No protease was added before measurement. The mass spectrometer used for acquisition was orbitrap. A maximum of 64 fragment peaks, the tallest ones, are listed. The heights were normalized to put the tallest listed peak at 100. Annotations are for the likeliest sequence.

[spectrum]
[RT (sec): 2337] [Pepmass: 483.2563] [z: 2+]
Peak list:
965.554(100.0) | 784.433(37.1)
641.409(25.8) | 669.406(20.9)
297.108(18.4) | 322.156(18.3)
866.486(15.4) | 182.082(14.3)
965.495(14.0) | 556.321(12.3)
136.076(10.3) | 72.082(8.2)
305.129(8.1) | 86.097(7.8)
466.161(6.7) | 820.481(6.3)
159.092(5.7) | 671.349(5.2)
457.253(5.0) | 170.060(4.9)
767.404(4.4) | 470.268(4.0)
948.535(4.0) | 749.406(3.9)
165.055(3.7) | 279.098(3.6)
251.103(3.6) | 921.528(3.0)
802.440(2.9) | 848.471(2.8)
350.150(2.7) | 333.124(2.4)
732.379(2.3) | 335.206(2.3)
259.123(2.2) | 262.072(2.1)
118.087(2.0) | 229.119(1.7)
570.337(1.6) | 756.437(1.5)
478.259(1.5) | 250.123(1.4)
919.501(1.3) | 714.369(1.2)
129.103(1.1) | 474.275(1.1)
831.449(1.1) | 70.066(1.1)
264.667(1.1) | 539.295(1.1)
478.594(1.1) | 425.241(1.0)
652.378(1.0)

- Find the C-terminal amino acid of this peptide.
  Y (tyrosine).

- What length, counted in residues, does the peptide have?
  It has 8 residues.

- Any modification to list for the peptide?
  No.

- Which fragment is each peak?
  y1+ (182.08), y2+ (297.11), b4+ (457.25), b5+ (556.32), b6+ (669.41), b6++ (335.21), b7+ (784.43), y2-H2O+ (279.10), b5-NH3+ (539.30), b6-NH3+ (652.38), b7-NH3+ (767.40), a6+ (641.41), a7+ (756.44), imm V (72.08), imm L/I (86.10), imm Y (136.08)

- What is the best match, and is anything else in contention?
  KRGDVIDY
Confidence: firm

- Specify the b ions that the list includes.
  b4, b5, b6 and b7.

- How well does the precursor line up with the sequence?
  The m/z calculates to 483.2562, so the error is +0.3 ppm.

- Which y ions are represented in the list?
  y1 and y2.

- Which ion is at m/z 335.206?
  The ion b6++ accounts for m/z 335.206: the first 6 residues (KRGDVI), charge 2+.